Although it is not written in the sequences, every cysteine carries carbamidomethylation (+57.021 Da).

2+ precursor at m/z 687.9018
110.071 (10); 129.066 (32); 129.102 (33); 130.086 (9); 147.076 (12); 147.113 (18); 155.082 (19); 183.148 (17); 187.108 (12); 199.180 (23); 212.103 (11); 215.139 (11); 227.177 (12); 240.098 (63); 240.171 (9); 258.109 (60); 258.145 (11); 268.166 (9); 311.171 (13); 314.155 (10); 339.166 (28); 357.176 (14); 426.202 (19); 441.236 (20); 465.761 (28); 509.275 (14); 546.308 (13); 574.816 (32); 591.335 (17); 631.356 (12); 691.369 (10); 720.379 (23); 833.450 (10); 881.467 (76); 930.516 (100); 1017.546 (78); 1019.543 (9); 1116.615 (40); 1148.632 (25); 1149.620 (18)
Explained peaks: 147.113 (y_1 +K); 881.467 (y_7); 441.236 (y_7++); 546.308 (y_9++ +PI); 1148.632 (y_10 +G); 574.816 (y_10++); 631.356 (y_11++ +L); 227.177 (b_2 +IL); 129.102 (y_1-H2O); 130.086 (y_1-NH3); 258.145 (y_2-NH3); 199.180 (a_2); 268.166 (internal LGP); 110.071 (immonium H)
Putative peptide: ILGPIPQHMIQK (fairly high)
Modified residues: none
Chemical formula: C63H107N17O15S
Calculated mass: 1373.7853 Da
Intensity explained: 31%
Bond coverage: 5 of 11
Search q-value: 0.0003
Observed mass: 1373.789 Da

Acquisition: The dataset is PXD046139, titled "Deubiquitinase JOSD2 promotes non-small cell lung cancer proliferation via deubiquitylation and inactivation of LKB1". The sample analysed here came from Homo sapiens. Recorded for this sample: material: cell lysate affinity pull-down. Enzyme used for proteolysis: trypsin. Fragmentation was carried out by HCD, with Q Exactive Plus as the instrument.